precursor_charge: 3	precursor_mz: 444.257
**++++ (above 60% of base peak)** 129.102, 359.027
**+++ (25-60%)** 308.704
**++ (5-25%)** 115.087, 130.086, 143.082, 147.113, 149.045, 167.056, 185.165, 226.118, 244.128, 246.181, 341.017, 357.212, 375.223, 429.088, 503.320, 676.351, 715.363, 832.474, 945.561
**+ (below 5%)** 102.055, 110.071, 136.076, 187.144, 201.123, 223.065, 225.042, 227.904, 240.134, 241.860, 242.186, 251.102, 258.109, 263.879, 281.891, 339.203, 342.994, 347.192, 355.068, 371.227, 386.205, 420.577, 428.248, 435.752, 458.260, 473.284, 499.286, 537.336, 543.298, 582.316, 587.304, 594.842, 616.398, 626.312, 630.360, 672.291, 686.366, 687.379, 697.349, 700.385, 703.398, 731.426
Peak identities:
102.055: E immonium
115.087: a2
129.102: y1-H2O
130.086: y1-NH3
143.082: b2
147.113: y1
246.181: y2
258.109: b3
308.704: y5(2+)
357.212: y3-H2O
371.227: LKE internal
375.223: y3
386.205: b4
420.577: y11(3+)
428.248: ADKI internal
458.260: DKIT internal
473.284: y8(2+)
499.286: b5
503.320: y4
537.336: y9(2+)
543.298: b10(2+)
582.316: b6-H2O
594.842: y10(2+)
616.398: y5
630.360: y11(2+)
697.349: b7-H2O
715.363: b7
731.426: y6
832.474: y7
945.561: y8
Possible peptides:
* AADKITDLKEVK | 0.99
Modifications: none
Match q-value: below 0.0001
From protein: Lipoprotein (BATR1942_02175, A0ABN3Z653)
Protein's organism: Bacillus atrophaeus
Order not shown by the fragments: none

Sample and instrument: Source organism: Bacillus atrophaeus ATCC 9372. Sample conditions: strain: ATCC 9372; material: spores; extract: SDS-PAGE single band, trypsin digest. The enzyme used for digestion was trypsin. MS/MS acquired on Q Exactive HF.